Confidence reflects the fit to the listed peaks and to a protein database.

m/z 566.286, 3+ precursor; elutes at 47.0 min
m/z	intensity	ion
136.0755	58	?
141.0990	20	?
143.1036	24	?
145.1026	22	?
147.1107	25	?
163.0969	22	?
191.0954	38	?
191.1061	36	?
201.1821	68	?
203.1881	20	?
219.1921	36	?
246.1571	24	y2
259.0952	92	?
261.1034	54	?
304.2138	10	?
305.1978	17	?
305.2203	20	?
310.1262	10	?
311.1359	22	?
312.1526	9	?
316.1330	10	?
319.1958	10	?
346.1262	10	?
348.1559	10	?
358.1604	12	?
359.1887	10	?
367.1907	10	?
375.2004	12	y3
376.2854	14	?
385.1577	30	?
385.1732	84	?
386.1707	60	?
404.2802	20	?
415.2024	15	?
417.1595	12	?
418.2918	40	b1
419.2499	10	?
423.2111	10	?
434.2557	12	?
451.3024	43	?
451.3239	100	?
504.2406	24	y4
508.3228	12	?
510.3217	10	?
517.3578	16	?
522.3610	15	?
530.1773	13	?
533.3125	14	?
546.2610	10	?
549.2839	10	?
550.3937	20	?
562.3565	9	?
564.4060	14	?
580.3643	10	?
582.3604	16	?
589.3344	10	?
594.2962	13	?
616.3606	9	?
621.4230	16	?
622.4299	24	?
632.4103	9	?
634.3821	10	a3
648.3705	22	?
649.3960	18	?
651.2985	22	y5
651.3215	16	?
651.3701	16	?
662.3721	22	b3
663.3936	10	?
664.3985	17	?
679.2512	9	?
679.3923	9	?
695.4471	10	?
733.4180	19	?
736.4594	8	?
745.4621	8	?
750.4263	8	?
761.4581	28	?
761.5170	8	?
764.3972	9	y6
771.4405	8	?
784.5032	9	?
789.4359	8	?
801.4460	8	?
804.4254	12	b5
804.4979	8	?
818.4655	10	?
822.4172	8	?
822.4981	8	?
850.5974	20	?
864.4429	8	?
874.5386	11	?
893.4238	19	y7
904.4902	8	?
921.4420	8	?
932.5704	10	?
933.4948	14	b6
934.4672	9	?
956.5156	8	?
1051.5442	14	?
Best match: [iTRAQ8plex]-IDEAAELFEEAR - high, 90%
Modifications: an iTRAQ 8-plex tag on the N-terminus | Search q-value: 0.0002 | Measured neutral mass: 1695.836 Da | Order not fixed by the main ion series: D2-E3, A11-R12

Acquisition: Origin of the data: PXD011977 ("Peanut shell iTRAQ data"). Material from Arachis hypogaea was analysed. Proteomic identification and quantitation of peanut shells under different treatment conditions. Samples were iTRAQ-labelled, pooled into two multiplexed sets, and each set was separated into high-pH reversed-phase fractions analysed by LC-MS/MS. The sample: run type: fraction series; material: shell; extract: high-pH reversed-phase peptide fraction; itraq channels: mixed treatment conditions. For digestion, trypsin was used. Source instrument: TripleTOF 5600.